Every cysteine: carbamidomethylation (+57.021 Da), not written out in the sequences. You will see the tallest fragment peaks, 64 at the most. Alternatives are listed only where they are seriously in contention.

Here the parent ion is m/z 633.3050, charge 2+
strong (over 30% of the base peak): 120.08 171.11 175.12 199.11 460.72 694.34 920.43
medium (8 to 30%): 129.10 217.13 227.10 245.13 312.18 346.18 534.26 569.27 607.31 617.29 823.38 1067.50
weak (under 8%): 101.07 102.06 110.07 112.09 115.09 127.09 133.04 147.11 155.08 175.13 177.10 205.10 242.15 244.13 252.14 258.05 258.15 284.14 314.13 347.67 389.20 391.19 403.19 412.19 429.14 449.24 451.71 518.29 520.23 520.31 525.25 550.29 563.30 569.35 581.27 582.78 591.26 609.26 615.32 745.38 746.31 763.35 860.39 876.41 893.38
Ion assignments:
175.12	y1
312.18	y2
449.24	y3
550.29	y4
607.31	y5
694.34	y6
347.67	y6^2+
823.38	y7
412.19	y7^2+
920.43	y8
460.72	y8^2+
1067.50	y9
534.26	y9^2+
582.78	y10^2+
199.11	b2
346.18	b3
403.19	y7-H2O^2+
451.71	y8-H2O^2+
525.25	y9-H2O^2+
171.11	a2
217.13	int PF-CO
227.10	int PE
245.13	int PF
314.13	int PES
609.26	int PESGTH
102.06	imm(E)
110.07	imm(H)
112.09	imm(R-NH3)
120.08	imm(F)
Ranking:
  TPFPESGTHHR, probability 99%
PTMs: none
Calculated monoisotopic mass: 1264.5949 Da
Cleavages seen: 10 of 10
Source protein: Plasminogen activator inhibitor 1 (SERPINE1, A0A8C0SB04)
Taxon: Canis lupus
Neutral mass: 1264.595 Da

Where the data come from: Derived from Canis lupus familiaris. The sample: material: secretome (conditioned medium) of adipose-derived mesenchymal stem cells; medium: DMEM low glucose. The protease here was trypsin. MS/MS acquired on Q Exactive Plus.